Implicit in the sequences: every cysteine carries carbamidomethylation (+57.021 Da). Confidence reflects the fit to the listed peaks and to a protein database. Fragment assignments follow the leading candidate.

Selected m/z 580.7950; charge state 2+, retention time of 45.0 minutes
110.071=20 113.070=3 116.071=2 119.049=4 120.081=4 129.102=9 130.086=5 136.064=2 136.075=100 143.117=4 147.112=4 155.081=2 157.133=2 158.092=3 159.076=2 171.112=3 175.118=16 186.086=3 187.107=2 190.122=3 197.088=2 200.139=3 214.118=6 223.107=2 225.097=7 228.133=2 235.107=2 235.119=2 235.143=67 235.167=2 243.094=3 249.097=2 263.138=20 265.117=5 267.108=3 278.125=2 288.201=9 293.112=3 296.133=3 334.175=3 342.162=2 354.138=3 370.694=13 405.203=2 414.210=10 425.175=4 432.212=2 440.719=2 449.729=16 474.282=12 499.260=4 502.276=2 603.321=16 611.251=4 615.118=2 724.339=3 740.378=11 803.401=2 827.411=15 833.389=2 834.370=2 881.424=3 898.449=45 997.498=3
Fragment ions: {"110.071": "immonium H", "136.075": "immonium Y", "143.117": "int(VA-CO)", "158.092": "y1-NH3+", "159.076": "int(AS)", "171.112": "int(VA)", "175.118": "y1+", "225.097": "int(SH)", "235.143": "a2+", "249.097": "int(HE-H2O)", "263.138": "b2+", "267.108": "int(HE)", "278.125": "int(ASH-H2O)", "288.201": "y2+", "296.133": "int(ASH)", "334.175": "b3+", "354.138": "int(SHE)", "370.694": "y5++", "405.203": "y6-H2O++", "414.210": "y6++", "425.175": "int(ASHE)", "440.719": "y7-H2O++", "449.729": "y7++", "474.282": "y3+", "499.260": "y8++", "603.321": "y4+", "740.378": "y5+", "827.411": "y6+", "881.424": "y7-NH3+", "898.449": "y7+"}
Likeliest peptide: YVASHEWLR 0.99
Formula: C54H77N15O14
Monoisotopic mass: 1159.5774 Da
Error: -1.7 ppm
Matched intensity: 81%
Backbone bonds with an ion: 8 of 8
Neutral mass: 1159.575 Da
Order taken from the database: none

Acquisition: Protease used: trypsin. Precursors were fragmented using HCD; instrument: Q Exactive.